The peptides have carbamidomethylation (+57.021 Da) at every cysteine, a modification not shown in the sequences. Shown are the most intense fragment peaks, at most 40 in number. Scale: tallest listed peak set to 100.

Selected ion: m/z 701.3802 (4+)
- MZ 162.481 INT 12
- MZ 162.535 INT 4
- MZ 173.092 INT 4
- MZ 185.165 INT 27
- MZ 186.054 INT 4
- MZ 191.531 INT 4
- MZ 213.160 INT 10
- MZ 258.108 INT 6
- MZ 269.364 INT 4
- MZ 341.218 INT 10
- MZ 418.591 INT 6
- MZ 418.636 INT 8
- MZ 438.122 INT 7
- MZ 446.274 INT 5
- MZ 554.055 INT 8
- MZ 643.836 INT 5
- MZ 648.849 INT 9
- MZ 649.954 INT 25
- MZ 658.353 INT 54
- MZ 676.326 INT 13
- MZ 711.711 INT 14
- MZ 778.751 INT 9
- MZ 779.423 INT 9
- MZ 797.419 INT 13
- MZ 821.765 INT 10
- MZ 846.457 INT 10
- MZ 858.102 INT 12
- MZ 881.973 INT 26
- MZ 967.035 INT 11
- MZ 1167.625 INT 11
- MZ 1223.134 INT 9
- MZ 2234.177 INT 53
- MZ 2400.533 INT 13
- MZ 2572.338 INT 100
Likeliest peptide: IVQEVTAEAVAVLKGEQELHPDTAVR
Match confidence: good
PTMs: none
Formula: C122H204N34O41
Calculated monoisotopic mass: 2801.4923 Da
Backbone bonds with an ion: 10 of 25
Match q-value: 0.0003
Peak identities:
- MZ 162.481 INT 12 [?]
- MZ 162.535 INT 4 [?]
- MZ 173.092 INT 4 [int. TA]
- MZ 185.165 INT 27 [a2]
- MZ 186.054 INT 4 [?]
- MZ 191.531 INT 4 [?]
- MZ 213.160 INT 10 [b2]
- MZ 258.108 INT 6 [int. QE]
- MZ 269.364 INT 4 [?]
- MZ 341.218 INT 10 [b3]
- MZ 418.591 INT 6 [?]
- MZ 418.636 INT 8 [?]
- MZ 438.122 INT 7 [?]
- MZ 446.274 INT 5 [y4]
- MZ 554.055 INT 8 [?]
- MZ 643.836 INT 5 [?]
- MZ 648.849 INT 9 [?]
- MZ 649.954 INT 25 [?]
- MZ 658.353 INT 54 [y6]
- MZ 676.326 INT 13 [y12²⁺]
- MZ 711.711 INT 14 [y20³⁺]
- MZ 778.751 INT 9 [?]
- MZ 779.423 INT 9 [?]
- MZ 797.419 INT 13 [?]
- MZ 821.765 INT 10 [?]
- MZ 846.457 INT 10 [y15²⁺]
- MZ 858.102 INT 12 [?]
- MZ 881.973 INT 26 [y16²⁺]
- MZ 967.035 INT 11 [y18²⁺]
- MZ 1167.625 INT 11 [?]
- MZ 1223.134 INT 9 [y23-NH3²⁺]
- MZ 2234.177 INT 53 [y21]
- MZ 2400.533 INT 13 [?]
- MZ 2572.338 INT 100 [y24-H2O]

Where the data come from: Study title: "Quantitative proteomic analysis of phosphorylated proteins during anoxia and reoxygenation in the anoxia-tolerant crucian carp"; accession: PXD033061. The sample analysed here came from Carassius carassius. Sample conditions: material: brain; extract: phosphopeptides (TiO2 enrichment). The proteins were cleaved with trypsin. Spectra were acquired on Q Exactive.